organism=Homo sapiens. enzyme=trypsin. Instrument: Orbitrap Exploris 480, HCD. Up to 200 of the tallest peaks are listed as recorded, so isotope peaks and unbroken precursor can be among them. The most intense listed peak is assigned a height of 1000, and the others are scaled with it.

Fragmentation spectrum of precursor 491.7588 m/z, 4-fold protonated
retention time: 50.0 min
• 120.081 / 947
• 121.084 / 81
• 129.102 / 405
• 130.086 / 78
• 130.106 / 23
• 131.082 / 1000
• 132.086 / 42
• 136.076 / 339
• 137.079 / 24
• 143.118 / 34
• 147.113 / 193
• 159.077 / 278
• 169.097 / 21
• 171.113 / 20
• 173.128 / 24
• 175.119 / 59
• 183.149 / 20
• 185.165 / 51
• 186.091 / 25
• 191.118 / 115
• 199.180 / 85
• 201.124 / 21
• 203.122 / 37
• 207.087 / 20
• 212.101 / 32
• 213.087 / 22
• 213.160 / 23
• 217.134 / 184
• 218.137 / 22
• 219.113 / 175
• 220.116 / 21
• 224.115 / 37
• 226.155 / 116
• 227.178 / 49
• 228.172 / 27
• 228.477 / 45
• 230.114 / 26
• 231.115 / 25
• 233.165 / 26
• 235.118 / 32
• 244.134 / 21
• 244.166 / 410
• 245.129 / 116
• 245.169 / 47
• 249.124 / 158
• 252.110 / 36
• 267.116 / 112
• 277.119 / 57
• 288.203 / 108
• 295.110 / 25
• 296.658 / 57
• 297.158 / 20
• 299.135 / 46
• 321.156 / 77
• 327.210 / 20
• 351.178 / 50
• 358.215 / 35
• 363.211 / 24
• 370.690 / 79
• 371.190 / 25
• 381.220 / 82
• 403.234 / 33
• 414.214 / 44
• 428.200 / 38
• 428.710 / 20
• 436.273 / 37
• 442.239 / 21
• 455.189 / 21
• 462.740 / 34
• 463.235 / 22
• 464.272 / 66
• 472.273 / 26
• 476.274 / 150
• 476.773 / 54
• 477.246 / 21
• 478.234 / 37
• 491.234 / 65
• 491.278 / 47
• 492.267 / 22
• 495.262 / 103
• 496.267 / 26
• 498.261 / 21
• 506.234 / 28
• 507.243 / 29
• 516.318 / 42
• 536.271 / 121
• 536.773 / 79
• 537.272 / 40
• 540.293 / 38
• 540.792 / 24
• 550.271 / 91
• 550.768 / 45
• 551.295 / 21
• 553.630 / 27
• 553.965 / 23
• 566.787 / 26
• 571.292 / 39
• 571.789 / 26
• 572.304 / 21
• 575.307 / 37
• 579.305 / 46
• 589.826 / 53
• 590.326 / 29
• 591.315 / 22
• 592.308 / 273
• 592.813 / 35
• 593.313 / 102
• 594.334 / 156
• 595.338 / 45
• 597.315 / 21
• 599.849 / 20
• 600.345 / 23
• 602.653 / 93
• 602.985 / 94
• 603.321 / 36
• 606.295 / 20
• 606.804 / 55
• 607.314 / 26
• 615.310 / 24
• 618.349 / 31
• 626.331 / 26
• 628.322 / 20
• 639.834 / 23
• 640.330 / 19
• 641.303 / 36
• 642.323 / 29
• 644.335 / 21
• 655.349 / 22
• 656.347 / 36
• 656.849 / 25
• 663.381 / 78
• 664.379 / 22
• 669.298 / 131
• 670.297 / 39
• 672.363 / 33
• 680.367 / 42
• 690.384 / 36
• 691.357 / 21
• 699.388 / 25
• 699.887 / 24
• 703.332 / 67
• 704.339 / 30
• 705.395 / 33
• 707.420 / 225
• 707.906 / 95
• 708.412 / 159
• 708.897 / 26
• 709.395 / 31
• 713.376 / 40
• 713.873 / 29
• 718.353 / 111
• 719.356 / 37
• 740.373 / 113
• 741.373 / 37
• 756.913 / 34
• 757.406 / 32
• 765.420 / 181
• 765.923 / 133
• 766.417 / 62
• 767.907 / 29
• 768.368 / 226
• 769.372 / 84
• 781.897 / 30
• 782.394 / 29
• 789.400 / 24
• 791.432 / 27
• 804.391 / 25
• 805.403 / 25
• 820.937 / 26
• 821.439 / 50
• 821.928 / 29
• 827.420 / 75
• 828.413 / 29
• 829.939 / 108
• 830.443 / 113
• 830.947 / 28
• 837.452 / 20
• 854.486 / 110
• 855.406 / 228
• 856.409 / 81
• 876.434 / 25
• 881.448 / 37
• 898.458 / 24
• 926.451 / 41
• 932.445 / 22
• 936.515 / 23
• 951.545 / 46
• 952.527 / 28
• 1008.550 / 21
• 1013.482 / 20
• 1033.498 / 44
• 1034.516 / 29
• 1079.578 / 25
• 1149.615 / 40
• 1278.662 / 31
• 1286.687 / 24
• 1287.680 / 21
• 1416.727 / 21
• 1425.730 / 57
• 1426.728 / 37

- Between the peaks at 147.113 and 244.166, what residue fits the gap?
  That is a gap of 97.053, so it matches proline (P) (residue mass 97.053).

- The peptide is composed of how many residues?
  17 residues.

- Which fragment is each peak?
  {"147.113": "y1 +K", "244.166": "y2 +P", "381.220": "y3 +H", "191.118": "y3^2+", "495.262": "y4 +N", "594.334": "y5 +V", "707.420": "y6 +I", "854.486": "y7 +F", "951.545": "y8 +P", "476.274": "y8^2+", "707.906": "y12^2+", "472.273": "y12^3+", "765.420": "y13^2+ +D", "829.939": "y14^2+ +E", "553.630": "y14^3+", "602.653": "y15^3+ +F", "626.331": "y16^3+ +A", "159.077": "b2 +SA", "1013.482": "b9", "507.243": "b9^2+", "129.102": "y1-H2O", "130.086": "y1-NH3", "226.155": "y2-H2O", "363.211": "y3-H2O", "699.388": "y12-NH3^2+", "756.913": "y13-NH3^2+", "820.937": "y14-H2O^2+", "131.082": "a2", "143.118": "int GL-CO", "171.113": "int GL", "185.165": "int IV-CO", "213.160": "int IV", "217.134": "int PF-CO", "219.113": "int AF", "224.115": "int NH-CO", "235.118": "int HP", "245.129": "int PF", "249.124": "int FE-CO", "252.110": "int NH", "277.119": "int FE", "351.178": "int VNH", "358.215": "int PFI", "442.239": "int DGLR", "464.272": "int GLRH", "120.081": "imm(F)", "121.084": "imm(F) isotope", "130.106": "y1-H2O isotope", "132.086": "a2 isotope", "218.137": "int PF-CO isotope", "220.116": "int AF isotope", "245.169": "y2 isotope", "476.773": "y8^2+ isotope", "496.267": "y4 isotope", "553.965": "y14^3+ isotope", "595.338": "y5 isotope", "602.985": "y15^3+ isotope", "603.321": "y15^3+ 2nd isotope", "699.887": "y12-NH3^2+ isotope", "708.412": "y12^2+ isotope", "765.923": "y13^2+ isotope", "821.439": "y14-H2O^2+ isotope", "830.443": "y14^2+ isotope", "830.947": "y14^2+ 2nd isotope"}

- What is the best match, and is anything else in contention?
  SAFEDGLRHPFIVNHPK (confidence 99%)

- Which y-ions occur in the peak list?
  y1, y2, y3, y4, y5, y6, y7, y8, y12, y13, y14, y15 and y16.

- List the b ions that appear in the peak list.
  b2 and b9.